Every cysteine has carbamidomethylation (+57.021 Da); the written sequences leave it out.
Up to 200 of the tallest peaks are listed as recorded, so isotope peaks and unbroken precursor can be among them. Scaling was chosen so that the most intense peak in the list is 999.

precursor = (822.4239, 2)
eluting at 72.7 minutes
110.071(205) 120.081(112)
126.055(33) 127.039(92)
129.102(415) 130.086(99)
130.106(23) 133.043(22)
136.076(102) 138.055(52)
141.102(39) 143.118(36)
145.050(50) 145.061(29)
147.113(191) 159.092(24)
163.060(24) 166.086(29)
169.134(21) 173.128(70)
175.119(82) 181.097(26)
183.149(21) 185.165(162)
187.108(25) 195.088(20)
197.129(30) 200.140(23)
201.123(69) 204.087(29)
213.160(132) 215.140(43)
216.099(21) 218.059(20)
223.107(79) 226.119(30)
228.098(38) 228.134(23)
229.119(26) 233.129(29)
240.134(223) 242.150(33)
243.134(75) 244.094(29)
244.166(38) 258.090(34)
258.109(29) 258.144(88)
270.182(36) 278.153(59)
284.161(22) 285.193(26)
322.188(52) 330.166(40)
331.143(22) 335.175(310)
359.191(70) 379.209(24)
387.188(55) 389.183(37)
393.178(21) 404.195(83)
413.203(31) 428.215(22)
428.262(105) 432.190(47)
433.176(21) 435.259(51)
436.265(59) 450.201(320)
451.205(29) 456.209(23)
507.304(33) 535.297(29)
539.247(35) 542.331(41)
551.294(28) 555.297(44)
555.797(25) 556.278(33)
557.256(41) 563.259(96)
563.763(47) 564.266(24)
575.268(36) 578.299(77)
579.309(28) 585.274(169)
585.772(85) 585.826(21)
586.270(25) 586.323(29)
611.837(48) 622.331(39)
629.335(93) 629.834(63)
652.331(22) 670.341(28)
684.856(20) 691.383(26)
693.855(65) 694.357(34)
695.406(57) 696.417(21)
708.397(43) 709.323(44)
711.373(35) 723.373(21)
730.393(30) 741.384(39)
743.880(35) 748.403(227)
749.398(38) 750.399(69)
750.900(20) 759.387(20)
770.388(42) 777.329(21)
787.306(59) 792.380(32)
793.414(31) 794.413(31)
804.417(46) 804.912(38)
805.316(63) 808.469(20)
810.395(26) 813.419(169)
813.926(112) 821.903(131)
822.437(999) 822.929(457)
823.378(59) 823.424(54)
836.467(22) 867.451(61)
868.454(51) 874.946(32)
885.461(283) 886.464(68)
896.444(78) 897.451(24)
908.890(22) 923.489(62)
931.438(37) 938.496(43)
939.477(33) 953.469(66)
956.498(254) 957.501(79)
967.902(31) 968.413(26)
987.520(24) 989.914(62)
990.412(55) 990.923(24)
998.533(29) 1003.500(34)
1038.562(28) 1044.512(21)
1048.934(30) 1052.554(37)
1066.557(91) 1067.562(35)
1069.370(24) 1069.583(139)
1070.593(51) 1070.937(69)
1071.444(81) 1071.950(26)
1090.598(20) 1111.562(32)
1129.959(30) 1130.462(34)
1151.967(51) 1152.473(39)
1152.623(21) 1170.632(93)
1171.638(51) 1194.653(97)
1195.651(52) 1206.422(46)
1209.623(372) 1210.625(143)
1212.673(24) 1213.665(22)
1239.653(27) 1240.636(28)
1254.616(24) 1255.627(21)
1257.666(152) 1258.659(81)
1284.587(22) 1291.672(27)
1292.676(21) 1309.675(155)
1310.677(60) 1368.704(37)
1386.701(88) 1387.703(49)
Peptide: GSLESTLAHGLKN[Deamidated]GMK (confidence 0.99)
Calculated mass: 1642.8349 Da | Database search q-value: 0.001 | Source protein: Peripherin-2 (PRPH2, P17810) | Position in protein: 124-139 | Taxon: Bos taurus | Precursor neutral mass: 1642.833 Da | Order not fixed by the main ion series: G1-S2
Explained peaks: 110.071: imm. H, 129.102: y1-H2O, 130.086: y1-NH3, 130.106: y1-H2O iso1, 145.061: b2, 147.113: y1, 173.128: internal SL-CO, 195.088: internal HG, 197.129: internal TL-H2O, 201.123: internal SL, 215.140: internal TL, 240.134: b3-H2O, 243.134: internal LE, 258.144: b3, 278.153: y2, 322.188: internal LAH, 330.166: internal SLE, 335.175: y3, 359.191: a4, 379.209: internal LAHG, 387.188: b4, 432.190: y4-H2O, 433.176: y4-NH3, 436.265: internal HGLK, 450.201: y4, 451.205: y4 iso1, 456.209: b5-H2O, 535.297: y10(2+), 557.256: b6-H2O, 575.268: b6, 578.299: y5, 629.335: y12(2+), 629.834: y12(2+) iso1, 670.341: b7-H2O, 684.856: y13-H2O(2+), 691.383: y6, 693.855: y13(2+), 694.357: y13(2+) iso1, 741.384: b8-H2O, 748.403: y7, 750.399: y14(2+), 750.900: y14(2+) iso1, 759.387: b8, 813.419: precursor-H2O(2+), 813.926: precursor-H2O(2+) iso1, 868.454: a9, 885.461: y8, 886.464: y8 iso1, 896.444: b9, 897.451: b9 iso1, 939.477: y9-NH3, 953.469: b10, 956.498: y9, 957.501: y9 iso1, 1038.562: a11, 1052.554: y10-NH3, 1066.557: b11, 1067.562: b11 iso1, 1069.583: y10, 1070.593: y10 iso1, 1152.623: y11-H2O, 1170.632: y11, 1171.638: y11 iso1, 1194.653: b12, 1195.651: b12 iso1, 1239.653: y12-H2O, 1240.636: y12-NH3, 1257.666: y12, 1258.659: y12 iso1, 1291.672: b13-H2O, 1292.676: b13-H2O iso1, 1309.675: b13, 1310.677: b13 iso1, 1368.704: y13-H2O, 1386.701: y13, 1387.703: y13 iso1

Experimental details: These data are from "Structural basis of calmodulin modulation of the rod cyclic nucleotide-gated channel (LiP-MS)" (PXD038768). Taxon: Bos taurus. Experimental condition: material: rod outer segment membranes. Peptides were produced with trypsin as the protease. Instrument: Orbitrap Exploris 480, HCD.